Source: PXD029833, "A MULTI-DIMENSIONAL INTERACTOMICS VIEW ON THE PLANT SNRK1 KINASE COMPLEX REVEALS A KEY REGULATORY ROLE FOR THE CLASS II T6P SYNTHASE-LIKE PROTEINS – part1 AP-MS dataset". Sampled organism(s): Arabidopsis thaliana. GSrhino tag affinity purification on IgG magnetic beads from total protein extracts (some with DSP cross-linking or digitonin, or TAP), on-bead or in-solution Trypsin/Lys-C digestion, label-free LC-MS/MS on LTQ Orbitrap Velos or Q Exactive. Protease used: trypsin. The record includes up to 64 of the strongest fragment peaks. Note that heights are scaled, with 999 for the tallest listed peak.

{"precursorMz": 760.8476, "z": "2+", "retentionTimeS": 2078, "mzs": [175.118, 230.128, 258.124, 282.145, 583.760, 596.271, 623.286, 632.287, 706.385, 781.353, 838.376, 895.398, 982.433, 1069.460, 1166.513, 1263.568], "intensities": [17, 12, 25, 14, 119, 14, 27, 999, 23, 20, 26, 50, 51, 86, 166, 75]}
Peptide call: WAPPSSGGGGASGGGYR - 99%
PTMs: none | Monoisotopic mass: 1519.6804 Da | Precursor mass error: +0.2 ppm | Bonds covered: 9 of 16
Fragment annotation:
mz,ion
175.118,y1+
230.128,a2+
258.124,b2+
282.145,PPS internal
583.760,y14++
596.271,y6+
623.286,y15-H2O++
632.287,y15++
781.353,y9+
838.376,y10+
895.398,y11+
982.433,y12+
1069.460,b13+
1166.513,y14+
1263.568,y15+